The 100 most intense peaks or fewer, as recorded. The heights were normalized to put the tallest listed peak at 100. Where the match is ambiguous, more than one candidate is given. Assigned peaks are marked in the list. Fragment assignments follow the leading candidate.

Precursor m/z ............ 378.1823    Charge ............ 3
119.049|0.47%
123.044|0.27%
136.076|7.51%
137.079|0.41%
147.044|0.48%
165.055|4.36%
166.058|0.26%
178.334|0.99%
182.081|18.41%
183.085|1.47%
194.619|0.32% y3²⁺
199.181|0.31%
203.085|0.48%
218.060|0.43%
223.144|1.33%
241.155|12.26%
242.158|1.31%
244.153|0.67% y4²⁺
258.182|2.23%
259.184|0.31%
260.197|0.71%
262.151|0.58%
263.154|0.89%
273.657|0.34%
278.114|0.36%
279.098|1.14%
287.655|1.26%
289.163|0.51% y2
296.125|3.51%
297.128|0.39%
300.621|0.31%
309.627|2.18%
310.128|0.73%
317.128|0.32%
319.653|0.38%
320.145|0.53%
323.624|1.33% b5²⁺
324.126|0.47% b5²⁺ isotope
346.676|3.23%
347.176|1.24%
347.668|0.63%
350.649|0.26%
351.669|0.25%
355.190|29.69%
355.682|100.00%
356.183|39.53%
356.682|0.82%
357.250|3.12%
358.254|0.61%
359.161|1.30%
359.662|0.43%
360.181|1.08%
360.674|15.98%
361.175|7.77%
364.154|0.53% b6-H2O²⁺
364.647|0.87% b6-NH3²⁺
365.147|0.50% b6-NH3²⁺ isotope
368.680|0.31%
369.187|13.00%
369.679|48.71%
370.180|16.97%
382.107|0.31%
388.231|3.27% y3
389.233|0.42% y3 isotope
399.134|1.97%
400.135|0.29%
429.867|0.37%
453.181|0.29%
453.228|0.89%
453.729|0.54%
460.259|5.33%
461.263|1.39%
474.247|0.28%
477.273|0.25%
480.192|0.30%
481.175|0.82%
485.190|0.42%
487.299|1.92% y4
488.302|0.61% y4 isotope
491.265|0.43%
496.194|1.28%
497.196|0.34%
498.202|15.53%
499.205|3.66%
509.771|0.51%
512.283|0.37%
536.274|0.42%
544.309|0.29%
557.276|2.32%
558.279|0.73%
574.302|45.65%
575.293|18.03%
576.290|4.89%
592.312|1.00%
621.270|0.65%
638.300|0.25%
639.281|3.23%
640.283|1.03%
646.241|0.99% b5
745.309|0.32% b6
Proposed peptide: C[+57.0215]HNSFVVNR 0.90
Chemical formula: C47H73N17O14S
Theoretical neutral mass: 1131.5244 Da
Precursor mass error: +0.6 ppm
Share of listed intensity explained: 3%
Precursor neutral mass: 1131.525 Da

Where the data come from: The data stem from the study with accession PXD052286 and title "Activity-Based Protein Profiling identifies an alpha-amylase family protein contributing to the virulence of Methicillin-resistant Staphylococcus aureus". This one is from Staphylococcus aureus. Sample conditions: strain: USA300 JE2; material: cells; medium: tryptic soy agar with 100 mM MgCl2; time: 24 h growth; extract: streptavidin enrichment of probe-labelled proteins. Proteins were proteolysed with trypsin. Instrument used: LTQ Orbitrap. Fragmentation used: CID.